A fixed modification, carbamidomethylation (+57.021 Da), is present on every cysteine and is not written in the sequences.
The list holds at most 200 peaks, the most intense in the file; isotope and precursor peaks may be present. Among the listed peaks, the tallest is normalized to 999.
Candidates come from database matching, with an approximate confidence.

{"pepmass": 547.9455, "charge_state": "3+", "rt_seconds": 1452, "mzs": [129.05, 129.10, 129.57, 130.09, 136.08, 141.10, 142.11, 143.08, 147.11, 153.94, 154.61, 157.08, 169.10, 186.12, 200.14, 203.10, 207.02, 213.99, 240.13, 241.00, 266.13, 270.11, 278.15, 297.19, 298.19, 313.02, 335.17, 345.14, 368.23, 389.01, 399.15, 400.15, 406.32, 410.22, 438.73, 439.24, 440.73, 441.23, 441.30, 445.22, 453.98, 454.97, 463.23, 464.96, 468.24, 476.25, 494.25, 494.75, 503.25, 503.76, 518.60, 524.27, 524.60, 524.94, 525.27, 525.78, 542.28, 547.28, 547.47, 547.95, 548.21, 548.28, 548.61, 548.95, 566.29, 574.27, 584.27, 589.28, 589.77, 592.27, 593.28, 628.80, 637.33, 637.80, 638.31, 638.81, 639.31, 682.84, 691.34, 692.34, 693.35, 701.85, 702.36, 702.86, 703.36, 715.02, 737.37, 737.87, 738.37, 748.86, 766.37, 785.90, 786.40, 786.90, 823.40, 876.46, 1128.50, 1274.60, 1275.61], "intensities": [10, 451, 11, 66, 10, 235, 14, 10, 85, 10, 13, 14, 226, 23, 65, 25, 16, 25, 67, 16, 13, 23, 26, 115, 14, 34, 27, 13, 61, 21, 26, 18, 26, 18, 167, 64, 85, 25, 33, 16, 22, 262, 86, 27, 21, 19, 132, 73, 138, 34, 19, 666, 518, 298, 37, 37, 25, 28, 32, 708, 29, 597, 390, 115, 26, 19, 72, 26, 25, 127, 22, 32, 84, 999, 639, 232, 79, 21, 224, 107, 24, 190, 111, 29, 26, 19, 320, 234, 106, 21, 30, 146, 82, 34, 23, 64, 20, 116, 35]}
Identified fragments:
* 147.11 = y1 +K
* 278.15 = y2 +M
* 335.17 = y3 +G
* 463.23 = y4 +Q
* 592.27 = y5 +E
* 691.34 = y6 +V
* 410.22 = y7++ +K
* 876.46 = y8 +G
* 438.73 = y8++
* 503.25 = y9++ +E
* 589.28 = y11++ +GD
* 1274.60 = y12 +P
* 637.80 = y12++
* 701.85 = y13++ +K
* 468.24 = y13+++
* 737.37 = y14++ +A
* 785.90 = y15++ +P
* 524.27 = y15+++
* 169.10 = b2 +AP
* 240.13 = b3 +A
* 368.23 = b4 +K
* 637.33 = b7 +PGD
* 766.37 = b8 +E
* 823.40 = b9 +G
* 476.25 = b10++ +K
* 525.78 = b11++ +V
* 682.84 = b14++ +EQG
* 129.10 = y1-H2O
* 130.09 = y1-NH3
* 445.22 = y4-H2O
* 574.27 = y5-H2O
* 494.25 = y9-H2O++
* 628.80 = y12-H2O++
* 141.10 = a2
* 738.37 = a8
* 547.95 = precursor+++
* 186.12 = int(GK)
* 200.14 = int(AK)
* 270.11 = int(PGD)
* 297.19 = int(PAK)
* 399.15 = int(PGDE)
* 566.29 = int(PAKPGD)
* 584.27 = int(PGDEGK)
* 142.11 = a2 isotope
* 298.19 = int(PAK) isotope
* 439.24 = y8++ isotope
* 494.75 = y9-H2O++ isotope
* 503.76 = y9++ isotope
* 524.60 = y15+++ isotope
* 524.94 = y15+++ 2nd isotope
* 525.27 = y15+++ 3rd isotope
* 548.28 = precursor+++ isotope
* 548.61 = precursor+++ 2nd isotope
* 548.95 = precursor+++ 3rd isotope
* 593.28 = y5 isotope
* 638.31 = y12++ isotope
* 638.81 = y12++ 2nd isotope
* 639.31 = y12++ 3rd isotope
* 692.34 = y6 isotope
* 693.35 = y6 2nd isotope
* 702.36 = y13++ isotope
* 702.86 = y13++ 2nd isotope
* 737.87 = y14++ isotope
* 786.40 = y15++ isotope
* 786.90 = y15++ 2nd isotope
* 1275.61 = y12 isotope
Proposed sequence: APAKPGDEGKVEQGMK
Assignment confidence: 99%
Formula: C69H116N20O24S; Precursor error: -2.8 ppm; Bond coverage: 14 of 15; Taxon: Homo sapiens; Measured neutral mass: 1640.815 Da; Order taken from the database: G6-D7

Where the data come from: The sample was prepared from Homo sapiens. enzyme=trypsin. These are HCD spectra.